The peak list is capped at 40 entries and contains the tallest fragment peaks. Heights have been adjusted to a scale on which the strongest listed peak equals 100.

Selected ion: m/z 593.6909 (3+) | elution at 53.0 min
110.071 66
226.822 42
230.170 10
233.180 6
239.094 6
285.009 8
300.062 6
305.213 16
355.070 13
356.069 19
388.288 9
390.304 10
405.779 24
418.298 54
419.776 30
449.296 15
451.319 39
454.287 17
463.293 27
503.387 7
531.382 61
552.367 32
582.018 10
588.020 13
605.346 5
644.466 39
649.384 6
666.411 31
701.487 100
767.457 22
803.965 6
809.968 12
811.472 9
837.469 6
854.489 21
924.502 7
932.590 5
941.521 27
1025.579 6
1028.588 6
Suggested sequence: [+304.2071]-LIIGHSSTNTK[+304.2071]
Conf.: firm, 99%
Runners-up: -
PTMs: a TMTpro tag on the N-terminus and a TMTpro tag on K11 | Elemental formula: C66[13C]14H137N17[15N]4O23 | Monoisotopic mass: 1778.0547 Da | Precursor mass error: -2.2 ppm | Share of listed intensity explained: 75% | Backbone bonds with an ion: 10 of 10 | Organism: Bdellovibrio bacteriovorus | Observed mass: 1778.051 Da | Residues the ladder does not order: none
Explained peaks: imm. H = 110.071; whole tag = 305.213; a1 = 390.304; b1 = 418.298; b5++ = 419.776; y1 = 451.319; b6-H2O++ = 454.287; b6++ = 463.293; a2 = 503.387; b2 = 531.382; y2 = 552.367; prec-NH3+++ = 588.020; b9-H2O++ = 605.346; b3 = 644.466; y3-NH3 = 649.384; y3 = 666.411; b4 = 701.487; y4 = 767.457; y5-NH3 = 837.469; y5 = 854.489; y6-NH3 = 924.502; y6 = 941.521

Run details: Derived from Bdellovibrio bacteriovorus HD100. Sample details: strain: HD100 and K-12 MG1655; material: cell pellet; genotype: wild type; medium: Ca/HEPES buffer. The protease here was trypsin. Which instrument? Orbitrap Fusion Lumos.